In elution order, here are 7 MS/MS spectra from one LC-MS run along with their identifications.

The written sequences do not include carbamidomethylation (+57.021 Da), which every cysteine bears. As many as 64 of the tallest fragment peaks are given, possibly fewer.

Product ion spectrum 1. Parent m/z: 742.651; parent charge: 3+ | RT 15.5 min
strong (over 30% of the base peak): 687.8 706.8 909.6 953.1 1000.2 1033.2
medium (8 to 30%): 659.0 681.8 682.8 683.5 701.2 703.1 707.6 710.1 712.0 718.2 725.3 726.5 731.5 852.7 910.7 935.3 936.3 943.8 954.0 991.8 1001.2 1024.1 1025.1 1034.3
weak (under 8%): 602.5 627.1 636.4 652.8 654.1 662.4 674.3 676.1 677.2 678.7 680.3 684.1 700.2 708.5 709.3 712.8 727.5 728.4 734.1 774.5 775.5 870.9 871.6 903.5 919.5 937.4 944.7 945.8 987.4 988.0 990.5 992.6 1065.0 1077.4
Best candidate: VEEEGQHITNDAENHISCSG, 90%
Theoretical neutral mass: 2224.9291 Da
Bond coverage: 4 of 19
From protein: Hypothetical_protein_-_conserved (LINF_230018500, A0A6L0XE70)
Observed mass: 2224.931 Da
Annotation: 774.5 = y7+ | 903.5 = y8+ | 935.3 = y17++ | 852.7 = b15++

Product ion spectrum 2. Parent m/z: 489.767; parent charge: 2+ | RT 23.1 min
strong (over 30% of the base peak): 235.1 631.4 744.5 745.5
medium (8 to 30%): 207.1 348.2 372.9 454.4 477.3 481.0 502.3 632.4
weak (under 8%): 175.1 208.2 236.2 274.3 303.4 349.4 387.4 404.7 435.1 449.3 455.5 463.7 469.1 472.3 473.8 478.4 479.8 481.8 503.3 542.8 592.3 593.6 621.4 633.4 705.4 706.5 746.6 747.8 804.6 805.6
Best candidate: AYLEDIVR, 99%
Theoretical neutral mass: 977.5182 Da
Bond coverage: 7 of 7
From protein: Histone H4 (LINF_060005000, A0A6L0WIT6)
Observed mass: 977.519 Da
Annotation: 175.1 = y1+ | 274.3 = y2+ | 387.4 = y3+ | 502.3 = y4+ | 631.4 = y5+ | 744.5 = y6+ | 372.9 = y6++ | 454.4 = y7++ | 235.1 = b2+ | 348.2 = b3+ | 477.3 = b4+ | 592.3 = b5+ | 705.4 = b6+ | 804.6 = b7+ | 207.1 = a2+ | 481.0 = parent-H2O++ | 478.4 = b4+ isotope | 503.3 = y4+ isotope | 632.4 = y5+ isotope | 706.5 = b6+ isotope | 745.5 = y6+ isotope | 805.6 = b7+ isotope

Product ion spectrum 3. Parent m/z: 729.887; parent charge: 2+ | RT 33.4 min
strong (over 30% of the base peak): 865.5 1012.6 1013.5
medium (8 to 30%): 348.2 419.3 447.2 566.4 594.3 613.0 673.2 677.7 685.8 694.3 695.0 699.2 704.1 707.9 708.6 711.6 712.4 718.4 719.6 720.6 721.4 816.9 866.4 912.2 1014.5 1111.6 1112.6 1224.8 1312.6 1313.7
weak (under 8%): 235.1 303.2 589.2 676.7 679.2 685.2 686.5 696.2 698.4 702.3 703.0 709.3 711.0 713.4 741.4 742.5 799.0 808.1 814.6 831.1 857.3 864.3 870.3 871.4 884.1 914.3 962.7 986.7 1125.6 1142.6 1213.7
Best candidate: YALVFFENSAAVK, 99%
Theoretical neutral mass: 1457.7555 Da
Bond coverage: 9 of 12
From protein: RNA_binding_protein_-_putative (LINF_320013000, A0A6L0XRM4)
Observed mass: 1457.759 Da
Annotation: 589.2 = y6+ | 718.4 = y7+ | 865.5 = y8+ | 1012.6 = y9+ | 1111.6 = y10+ | 1224.8 = y11+ | 613.0 = y11++ | 235.1 = b2+ | 348.2 = b3+ | 447.2 = b4+ | 594.3 = b5+ | 741.4 = b6+ | 1142.6 = b10+ | 1213.7 = b11+ | 1312.6 = b12+ | 1125.6 = b10-NH3+ | 419.3 = a4+ | 566.4 = a5+ | 719.6 = y7+ isotope | 866.4 = y8+ isotope | 1013.5 = y9+ isotope | 1112.6 = y10+ isotope | 1313.7 = b12+ isotope

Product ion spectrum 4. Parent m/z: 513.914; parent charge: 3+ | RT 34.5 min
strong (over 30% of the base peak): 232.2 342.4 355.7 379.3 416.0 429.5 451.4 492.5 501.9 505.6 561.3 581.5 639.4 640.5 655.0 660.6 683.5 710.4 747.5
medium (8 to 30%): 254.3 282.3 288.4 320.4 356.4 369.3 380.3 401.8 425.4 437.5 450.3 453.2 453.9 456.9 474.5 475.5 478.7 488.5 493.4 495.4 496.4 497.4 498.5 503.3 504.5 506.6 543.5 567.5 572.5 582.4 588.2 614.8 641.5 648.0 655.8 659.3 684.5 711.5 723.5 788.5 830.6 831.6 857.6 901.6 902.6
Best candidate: GGKPEDVFAEMFGR, 90%
Theoretical neutral mass: 1538.7188 Da
Bond coverage: 6 of 13
From protein: pyruvate dehydrogenase (acetyl-transferring) (LINF_180019200, A0A6L0XCM8)
Observed mass: 1538.720 Da
Annotation: 232.2 = y2+ | 379.3 = y3+ | 639.4 = y5+ | 320.4 = y5++ | 710.4 = y6+ | 355.7 = y6++ | 857.6 = y7+ | 429.5 = y7++ | 478.7 = y8++ | 342.4 = b7++ | 830.6 = b8+ | 416.0 = b8++ | 901.6 = b9+ | 451.4 = b9++ | 581.5 = b11++ | 655.0 = b12++ | 572.5 = b11-H2O++ | 683.5 = b13++ or b7+ | 380.3 = y3+ isotope | 640.5 = y5+ isotope | 711.5 = y6+ isotope | 902.6 = b9+ isotope

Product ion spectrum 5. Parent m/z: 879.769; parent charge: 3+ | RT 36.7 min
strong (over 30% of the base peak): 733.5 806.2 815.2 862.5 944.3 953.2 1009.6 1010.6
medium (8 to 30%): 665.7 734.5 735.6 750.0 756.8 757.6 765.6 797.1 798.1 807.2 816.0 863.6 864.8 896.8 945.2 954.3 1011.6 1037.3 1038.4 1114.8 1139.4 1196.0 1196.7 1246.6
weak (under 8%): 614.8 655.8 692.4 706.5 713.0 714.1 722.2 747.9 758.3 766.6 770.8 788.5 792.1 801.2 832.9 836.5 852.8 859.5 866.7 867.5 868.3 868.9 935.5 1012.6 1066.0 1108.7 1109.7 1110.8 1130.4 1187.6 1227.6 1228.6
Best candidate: AYHEQLSVADITNSVFEPAGM[Oxidation]LTK, 90%
Theoretical neutral mass: 2636.2792 Da
Bond coverage: 8 of 23
Observed mass: 2636.285 Da
Annotation: 733.5 = y7+ | 862.5 = y8+ | 1009.6 = y9+ | 1108.7 = y10+ | 1114.8 = b10+ | 1227.6 = b11+ | 765.6 = b14++ | 815.2 = b15++ | 953.2 = b17++ | 1037.3 = b19++ | 1139.4 = b21++ | 806.2 = b15-H2O++ | 944.3 = b17-H2O++ | 1196.0 = b22++ or y11+ | 734.5 = y7+ isotope | 863.6 = y8+ isotope | 1010.6 = y9+ isotope | 1228.6 = b11+ isotope

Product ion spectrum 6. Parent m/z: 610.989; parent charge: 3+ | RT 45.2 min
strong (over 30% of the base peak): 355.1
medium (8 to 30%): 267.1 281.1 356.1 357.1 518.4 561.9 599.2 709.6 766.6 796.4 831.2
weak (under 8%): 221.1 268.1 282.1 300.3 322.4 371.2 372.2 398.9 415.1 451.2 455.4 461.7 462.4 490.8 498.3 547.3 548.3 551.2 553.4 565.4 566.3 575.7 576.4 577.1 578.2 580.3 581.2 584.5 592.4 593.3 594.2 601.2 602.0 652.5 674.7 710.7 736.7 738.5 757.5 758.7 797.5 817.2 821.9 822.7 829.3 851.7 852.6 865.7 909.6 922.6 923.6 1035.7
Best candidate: GLEIDPLLALSEEEFR, 99%
Theoretical neutral mass: 1829.9411 Da
Bond coverage: 11 of 15
From protein: 40S_ribosomal_protein_S15_-_putative (LINF_220009800, A0A6L0XE11)
Observed mass: 1829.945 Da
Annotation: 322.4 = y2+ | 451.2 = y3+ | 580.3 = y4+ | 355.1 = y5++ | 796.4 = y6+ | 909.6 = y7+ | 490.8 = y8++ | 547.3 = y9++ | 652.5 = y11++ | 766.6 = y13++ | 831.2 = y14++ | 300.3 = b3+ | 738.5 = b7+ | 851.7 = b8+ | 922.6 = b9+ | 1035.7 = b10+ | 518.4 = b10++ | 561.9 = b11++ | 709.6 = y5+ or y12++ | 797.5 = y6+ isotope | 852.6 = b8+ isotope | 923.6 = b9+ isotope

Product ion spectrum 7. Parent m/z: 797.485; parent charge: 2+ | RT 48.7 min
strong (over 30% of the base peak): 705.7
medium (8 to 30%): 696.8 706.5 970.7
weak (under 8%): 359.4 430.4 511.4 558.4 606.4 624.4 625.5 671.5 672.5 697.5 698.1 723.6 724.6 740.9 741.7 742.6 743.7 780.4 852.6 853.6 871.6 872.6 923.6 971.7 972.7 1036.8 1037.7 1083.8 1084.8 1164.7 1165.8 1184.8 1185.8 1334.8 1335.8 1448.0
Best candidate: IAPQTLVEAIQAVLK, 99%
Theoretical neutral mass: 1592.9501 Da
Bond coverage: 9 of 14
From protein: 60S_ribosomal_protein_L10a_-_putative (LINF_180011500, A0A6L0XAA5)
Observed mass: 1592.955 Da
Annotation: 430.4 = y4+ | 558.4 = y5+ | 671.5 = y6+ | 742.6 = y7+ | 871.6 = y8+ | 970.7 = y9+ | 1083.8 = y10+ | 705.7 = y13++ | 511.4 = b5+ | 624.4 = b6+ | 723.6 = b7+ | 852.6 = b8+ | 923.6 = b9+ | 1036.8 = b10+ | 1164.7 = b11+ | 1334.8 = b13+ | 696.8 = y13-H2O++ | 606.4 = b6-H2O+ | 625.5 = b6+ isotope | 672.5 = y6+ isotope | 743.7 = y7+ isotope | 872.6 = y8+ isotope | 971.7 = y9+ isotope | 1037.7 = b10+ isotope | 1084.8 = y10+ isotope | 1165.8 = b11+ isotope | 1335.8 = b13+ isotope

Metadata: Species sampled: Leishmania infantum. The sample: material: promastigote cells; genotype: parental Cas9 T7 (untagged control); treatment: anti-myc pull-down, no bait (control); extract: anti-myc immunoprecipitate, on-bead tryptic digest. The digest was prepared with trypsin. Instrument: LTQ Orbitrap Velos; fragmentation: CID. Expect fragment mass errors of up to 0.5 m/z.